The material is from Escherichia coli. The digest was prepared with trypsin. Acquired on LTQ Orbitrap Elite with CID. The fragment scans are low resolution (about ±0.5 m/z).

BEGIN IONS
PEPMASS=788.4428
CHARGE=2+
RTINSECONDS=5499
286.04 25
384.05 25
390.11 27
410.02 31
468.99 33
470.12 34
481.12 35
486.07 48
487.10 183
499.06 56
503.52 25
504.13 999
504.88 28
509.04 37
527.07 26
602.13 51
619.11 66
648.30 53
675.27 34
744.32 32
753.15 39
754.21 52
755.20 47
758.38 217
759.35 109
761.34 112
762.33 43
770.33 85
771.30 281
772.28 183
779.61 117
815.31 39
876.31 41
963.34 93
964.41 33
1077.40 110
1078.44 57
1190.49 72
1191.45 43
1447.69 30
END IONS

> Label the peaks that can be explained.
- 648.30: y6+
- 761.34: y7+ +I
- 876.31: y8+ +D
- 963.34: y9+ +S
- 1077.40: y10+ +N
- 1190.49: y11+ +L
- 1447.69: y14+ +GTV
- 815.31: b8+
- 744.32: y7-NH3+
- 481.12: b5-H2O+
- 779.61: precursor-H2O++
- 762.33: y7+ 13C
- 964.41: y9+ 13C
- 1078.44: y10+ 13C
- 1191.45: y11+ 13C

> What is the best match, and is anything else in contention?
KGTVLNSDISSVISR
Confidence in the match: 0.99

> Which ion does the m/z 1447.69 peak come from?
The ion observed at m/z 1447.69 is y14+. It represents the last 14 residues (GTVLNSDISSVISR), charge 1+.

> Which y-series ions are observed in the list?
y6, y7, y8, y9, y10, y11 and y14.

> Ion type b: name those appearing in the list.
b8.

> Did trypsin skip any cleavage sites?
1 missed: after K1.